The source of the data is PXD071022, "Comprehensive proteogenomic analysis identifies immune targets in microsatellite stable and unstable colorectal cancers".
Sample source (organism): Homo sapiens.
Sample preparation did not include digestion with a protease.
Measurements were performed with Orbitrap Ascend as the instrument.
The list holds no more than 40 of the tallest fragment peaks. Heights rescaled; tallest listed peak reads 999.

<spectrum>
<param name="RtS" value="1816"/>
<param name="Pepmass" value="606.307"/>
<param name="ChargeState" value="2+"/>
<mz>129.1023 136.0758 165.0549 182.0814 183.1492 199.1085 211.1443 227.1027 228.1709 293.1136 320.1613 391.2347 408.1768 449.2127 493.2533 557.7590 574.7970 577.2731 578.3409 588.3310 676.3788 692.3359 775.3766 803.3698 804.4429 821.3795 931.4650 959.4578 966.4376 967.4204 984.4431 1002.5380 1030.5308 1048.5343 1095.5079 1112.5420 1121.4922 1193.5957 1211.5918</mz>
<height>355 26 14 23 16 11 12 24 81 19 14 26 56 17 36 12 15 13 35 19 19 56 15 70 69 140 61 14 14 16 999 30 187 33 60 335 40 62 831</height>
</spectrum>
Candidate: VKYERQPEY (confidence 0.99)
Monoisotopic mass: 1210.5982 Da; Intensity explained: 59%; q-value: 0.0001; Protein match: Chromodomain-helicase-DNA-binding protein 4 (CHD4, Q14839); Protein's organism: Homo sapiens; Measured neutral mass: 1210.599 Da; Residues the ladder does not order: P7-E8
Annotation: 984.4431 is y7 | 1112.5420 is y8 | 1030.5308 is b8 | 821.3795 is y6 | 228.1709 is b2 | 803.3698 is y6-H2O | 804.4429 is b6 | 1095.5079 is y8-NH3 | 692.3359 is y5 | 408.1768 is y3 | 1002.5380 is a8 | 391.2347 is b3 | 136.0758 is imm Y | 227.1027 is int. PE | 182.0814 is y1 | 676.3788 is b5 | 293.1136 is y2-H2O | 449.2127 is int. YER | 967.4204 is y7-NH3 | 966.4376 is y7-H2O | 577.2731 is int. YERQ | 211.1443 is b2-NH3 | 199.1085 is int. PE-CO